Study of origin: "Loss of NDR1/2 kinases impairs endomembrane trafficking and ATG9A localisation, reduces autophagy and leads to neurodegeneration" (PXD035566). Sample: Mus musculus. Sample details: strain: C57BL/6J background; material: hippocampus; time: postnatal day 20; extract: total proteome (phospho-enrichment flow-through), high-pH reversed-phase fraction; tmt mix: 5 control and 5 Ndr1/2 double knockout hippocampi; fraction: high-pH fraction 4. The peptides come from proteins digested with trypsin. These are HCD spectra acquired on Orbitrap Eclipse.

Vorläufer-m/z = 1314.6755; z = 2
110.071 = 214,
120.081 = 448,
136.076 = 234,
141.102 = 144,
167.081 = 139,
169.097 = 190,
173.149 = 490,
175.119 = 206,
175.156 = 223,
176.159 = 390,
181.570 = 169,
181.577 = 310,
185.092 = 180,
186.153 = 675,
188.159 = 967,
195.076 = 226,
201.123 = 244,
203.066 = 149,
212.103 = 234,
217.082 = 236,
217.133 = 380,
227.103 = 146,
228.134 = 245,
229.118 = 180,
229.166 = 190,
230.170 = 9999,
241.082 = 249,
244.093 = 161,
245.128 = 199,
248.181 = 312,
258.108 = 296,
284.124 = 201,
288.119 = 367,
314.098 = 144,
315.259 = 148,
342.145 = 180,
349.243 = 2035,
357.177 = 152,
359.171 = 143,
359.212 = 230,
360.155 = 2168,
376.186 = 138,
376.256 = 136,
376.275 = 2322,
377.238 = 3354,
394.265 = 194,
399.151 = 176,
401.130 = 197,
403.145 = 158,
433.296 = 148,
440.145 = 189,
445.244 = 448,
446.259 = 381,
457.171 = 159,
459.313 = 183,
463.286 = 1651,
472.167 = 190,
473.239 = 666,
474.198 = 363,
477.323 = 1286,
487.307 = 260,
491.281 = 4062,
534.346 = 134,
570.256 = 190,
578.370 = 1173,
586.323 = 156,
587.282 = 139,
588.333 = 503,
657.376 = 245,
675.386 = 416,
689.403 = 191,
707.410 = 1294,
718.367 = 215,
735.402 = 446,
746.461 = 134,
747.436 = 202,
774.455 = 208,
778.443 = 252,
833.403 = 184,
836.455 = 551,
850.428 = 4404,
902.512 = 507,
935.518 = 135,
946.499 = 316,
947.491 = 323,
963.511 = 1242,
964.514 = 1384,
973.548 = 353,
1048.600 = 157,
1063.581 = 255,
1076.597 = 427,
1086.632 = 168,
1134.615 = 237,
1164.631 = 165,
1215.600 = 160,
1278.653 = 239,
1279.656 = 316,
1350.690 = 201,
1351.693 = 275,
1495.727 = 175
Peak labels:
m/z 120.081: immonium F
m/z 201.123: int. IS
m/z 203.066: int. SD
m/z 212.103: int. NP
m/z 217.082: int. SE
m/z 217.133: int. PF-CO
m/z 228.134: int. VQ
m/z 229.118: int. DL
m/z 230.170: intact tag
m/z 245.128: int. PF
m/z 258.108: int. QE
m/z 288.119: int. SEA
m/z 349.243: a1
m/z 357.177: int. VQE
m/z 359.171: int. NPF
m/z 360.155: int. PFD
m/z 376.186: int. FDL
m/z 376.275: y1
m/z 377.238: b1
m/z 403.145: int. DSEA
m/z 459.313: y2-H2O
m/z 463.286: a2
m/z 473.239: int. PFDL
m/z 474.198: int. NPFD
m/z 477.323: y2
m/z 491.281: b2
m/z 578.370: y3
m/z 586.323: int. PFDLI
m/z 588.333: b3
m/z 689.403: y4-H2O
m/z 707.410: y4
m/z 735.402: b4
m/z 833.403: b5-NH3
m/z 836.455: y5
m/z 850.428: b5
m/z 935.518: a6
m/z 963.511: b6
m/z 964.514: y6
m/z 1048.600: a7
m/z 1063.581: y7
m/z 1076.597: b7
m/z 1134.615: y8
m/z 1278.653: b9
m/z 1279.656: b9 13C
m/z 1350.690: y10
m/z 1351.693: y10 13C
Proposed peptides:
1. (tmt)-FNPFDLISDSEAVQEETTK(tmt) (0.99)
Modifications: a TMT 6/10/11-plex tag on the N-terminus and a TMT 6/10/11-plex tag on K19 | Formula: C111[13C]8H184N24[15N]2O40 | Calculated mass: 2627.3372 Da | Mass error: -0.3 ppm | Share of listed intensity explained: 77% | Bond coverage: 16 of 18 | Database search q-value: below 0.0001 | Organism: Mus musculus | Residues the ladder does not order: S8-D9, S10-E11